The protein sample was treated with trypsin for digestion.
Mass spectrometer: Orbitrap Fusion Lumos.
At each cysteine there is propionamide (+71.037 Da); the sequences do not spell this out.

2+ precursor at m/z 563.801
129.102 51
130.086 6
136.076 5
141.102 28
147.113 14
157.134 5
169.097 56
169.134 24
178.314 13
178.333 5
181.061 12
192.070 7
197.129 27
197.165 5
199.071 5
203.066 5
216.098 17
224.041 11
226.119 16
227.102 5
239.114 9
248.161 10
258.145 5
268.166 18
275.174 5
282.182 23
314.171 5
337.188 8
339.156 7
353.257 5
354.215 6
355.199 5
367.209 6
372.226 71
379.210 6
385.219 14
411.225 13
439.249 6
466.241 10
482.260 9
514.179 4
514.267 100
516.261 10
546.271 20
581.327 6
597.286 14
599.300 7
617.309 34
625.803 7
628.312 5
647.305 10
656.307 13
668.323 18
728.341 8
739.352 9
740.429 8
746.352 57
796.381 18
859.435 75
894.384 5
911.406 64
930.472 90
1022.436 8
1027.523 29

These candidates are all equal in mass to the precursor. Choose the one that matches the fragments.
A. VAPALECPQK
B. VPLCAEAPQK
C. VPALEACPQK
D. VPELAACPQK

VPALEACPQK, option C.

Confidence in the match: near certain, 99%
Peak labels:
mz,ion
514.267,y9^2+
930.472,y8
859.435,y7
372.226,y3
746.352,y6
169.097,int. PA
129.102,y1-18
617.309,y5
1027.523,y9
141.102,int. PA-28
197.129,b2
169.134,a2
282.182,int. PAL
546.271,y4
268.166,b3
226.119,int. PQ
147.113,y1
411.225,int. PALE
656.307,int. PALEAC
482.260,int. PALEA
728.341,y6-18
130.086,y1-17
354.215,y3-18
581.327,b6
355.199,y3-17
258.145,y2-17
314.171,int. ALE
275.174,y2